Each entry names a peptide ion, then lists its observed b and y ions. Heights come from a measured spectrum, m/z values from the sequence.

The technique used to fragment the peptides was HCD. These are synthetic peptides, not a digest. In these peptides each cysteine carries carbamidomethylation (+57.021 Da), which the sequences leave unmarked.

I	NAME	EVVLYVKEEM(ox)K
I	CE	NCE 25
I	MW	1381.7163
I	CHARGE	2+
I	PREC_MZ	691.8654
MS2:
	147.113  10 = y1
	229.118  61 = b2
	294.148  30 = y2
	328.187  72 = b3
	423.191  8 = y3
	441.271  29 = b4
	471.734  10 = y7^2+
	528.276  41 = y8^2+
	552.233  19 = y4
	577.810  100 = y9^2+
	604.334  19 = b5
	618.813  1 = b10^2+
	627.344  10 = y10^2+
	680.328  40 = y5
	703.403  14 = b6
	779.397  48 = y6
	831.497  2 = b7
	942.460  81 = y7
	960.540  7 = b8
	1055.544  51 = y8
	1089.583  15 = b9
	1154.613  27 = y9
	1236.618  6 = b10
END

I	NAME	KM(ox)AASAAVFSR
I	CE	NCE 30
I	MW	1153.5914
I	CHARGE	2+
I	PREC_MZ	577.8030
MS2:
	175.119  9 = y1
	262.151  4 = y2
	276.138  12 = b2
	347.175  4 = b3
	409.219  7 = y3
	418.212  3 = b4
	508.288  7 = y4
	513.755  7 = y10^2+
	576.281  1 = b6
	579.325  12 = y5
	650.362  15 = y6
	737.394  40 = y7
	746.387  3 = b8
	808.431  32 = y8
	879.468  100 = y9
	893.455  1 = b9
	1026.504  38 = y10
END

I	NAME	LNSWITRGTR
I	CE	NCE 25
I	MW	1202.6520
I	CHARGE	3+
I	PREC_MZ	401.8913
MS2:
	175.119  10 = y1
	228.134  11 = b2
	245.148  1 = y4^2+
	295.672  5 = y5^2+
	333.188  2 = y3
	352.214  17 = y6^2+
	445.254  12 = y7^2+
	488.770  94 = y8^2+
	515.277  1 = b9^2+
	545.791  100 = y9^2+
END

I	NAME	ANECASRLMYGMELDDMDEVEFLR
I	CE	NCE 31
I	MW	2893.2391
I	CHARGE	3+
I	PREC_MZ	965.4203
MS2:
	175.119  50 = y1
	186.087  22 = b2
	288.203  12 = y2
	315.130  13 = b3
	435.271  43 = y3
	564.314  35 = y4
	627.274  17 = b11^2+
	663.382  29 = y5
	789.331  19 = b7
	792.425  56 = y6
	902.415  20 = b8
	907.452  58 = y7
	1033.455  49 = b9
	1038.492  45 = y8
	1153.519  63 = y9
	1196.519  52 = b10
	1253.540  38 = b11
	1268.546  100 = y10
	1381.630  41 = y11
	1510.673  18 = y12
	1513.623  21 = b13
END

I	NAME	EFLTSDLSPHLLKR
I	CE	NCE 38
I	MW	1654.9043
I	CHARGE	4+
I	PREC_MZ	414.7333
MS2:
	175.119  52 = y1
	255.169  2 = y6^3+
	265.195  2 = y4^2+
	277.118  29 = b2
	303.214  14 = y2
	333.724  100 = y5^2+
	382.250  66 = y6^2+
	390.202  6 = b3
	416.298  54 = y3
	425.767  18 = y7^2+
	482.309  5 = y8^2+
	491.250  2 = b4
	529.382  97 = y4
	539.822  4 = y9^2+
	583.338  3 = y10^2+
	666.441  44 = y5
	763.494  47 = y6
	850.526  13 = y7
	963.610  1 = y8
END

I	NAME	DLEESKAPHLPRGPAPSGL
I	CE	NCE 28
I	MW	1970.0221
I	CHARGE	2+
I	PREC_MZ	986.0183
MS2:
	229.118  9 = b2
	276.155  1 = y3
	358.161  14 = b3
	373.208  11 = y4
	444.245  1 = y5
	487.203  15 = b4
	541.298  2 = y6
	551.312  2 = y11^2+
	574.235  13 = b5
	598.320  3 = y7
	599.838  6 = y12^2+
	635.357  3 = y13^2+
	699.404  10 = y14^2+
	702.330  11 = b6
	742.920  22 = y15^2+
	754.421  3 = y8
	764.399  1 = b14^2+
	773.368  61 = b7
	799.918  14 = b15^2+
	807.442  13 = y16^2+
	848.444  3 = b16^2+
	851.473  77 = y9
	870.420  2 = b8
	871.963  10 = y17^2+
	891.960  4 = b17^2+
	920.471  5 = b18^2+
	928.505  21 = y18^2+
	964.557  19 = y10
	1007.479  8 = b9
	1101.616  6 = y11
	1120.563  31 = b10
	1198.669  100 = y12
	1269.706  27 = y13
	1373.717  1 = b12
	1397.801  2 = y14
END

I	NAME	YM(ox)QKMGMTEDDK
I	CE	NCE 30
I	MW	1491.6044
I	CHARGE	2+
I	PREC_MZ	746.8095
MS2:
	147.113  36 = y1
	262.140  83 = y2
	311.106  44 = b2
	377.167  33 = y3
	439.165  15 = b3
	506.209  15 = y4
	567.260  7 = b4
	591.760  13 = y10^2+
	607.257  30 = y5
	665.278  35 = y11^2+
	698.300  20 = b5
	738.297  49 = y6
	795.319  84 = y7
	886.362  11 = b7
	926.359  100 = y8
	987.410  4 = b8
	1054.454  51 = y9
	1182.513  51 = y10
	1231.479  26 = b10
	1346.506  13 = b11
END

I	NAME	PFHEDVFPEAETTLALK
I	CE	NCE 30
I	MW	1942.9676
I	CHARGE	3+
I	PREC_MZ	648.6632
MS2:
	147.113  26 = y1
	245.128  5 = b2
	260.197  19 = y2
	313.632  22 = b5^2+
	331.234  18 = y3
	363.166  13 = b6^2+
	382.187  16 = b3
	444.318  6 = y4
	485.227  5 = b8^2+
	511.230  7 = b4
	536.798  88 = y10^2+
	545.366  15 = y5
	549.748  6 = b9^2+
	626.257  53 = b5
	646.413  34 = y6
	725.325  100 = b6
	775.456  28 = y7
	846.493  77 = y8
	872.394  94 = b7
	975.536  31 = y9
	1072.589  44 = y10
	1098.489  6 = b9
END

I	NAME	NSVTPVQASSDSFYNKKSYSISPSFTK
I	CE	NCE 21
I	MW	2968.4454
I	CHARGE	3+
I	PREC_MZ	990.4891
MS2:
	202.082  13 = b2
	248.160  1 = y2
	301.151  31 = b3
	402.198  48 = b4
	499.251  1 = b5
	579.314  3 = y5
	598.320  2 = b6
	622.830  1 = y11^2+
	666.346  3 = y6
	726.378  2 = b7
	743.899  2 = y13^2+
	797.415  2 = b8
	866.462  1 = y8
	884.447  2 = b9
	927.455  1 = b17^2+
	942.481  5 = y16^2+
	970.971  1 = b18^2+
	971.479  1 = b10
	999.994  2 = y17^2+
	1043.510  2 = y18^2+
	1086.506  3 = b11
	1087.026  9 = y19^2+
	1116.557  3 = y10
	1122.545  10 = y20^2+
	1152.561  1 = b21^2+
	1186.574  10 = y21^2+
	1236.108  3 = y22^2+
	1244.652  1 = y11
	1284.635  100 = y23^2+
	1335.158  46 = y24^2+
	1384.693  7 = y25^2+
END

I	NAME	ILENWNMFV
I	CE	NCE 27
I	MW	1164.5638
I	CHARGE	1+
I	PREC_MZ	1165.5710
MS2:
	656.340  66 = b5
	770.383  38 = b6
	901.424  100 = b7
	1048.492  59 = b8
END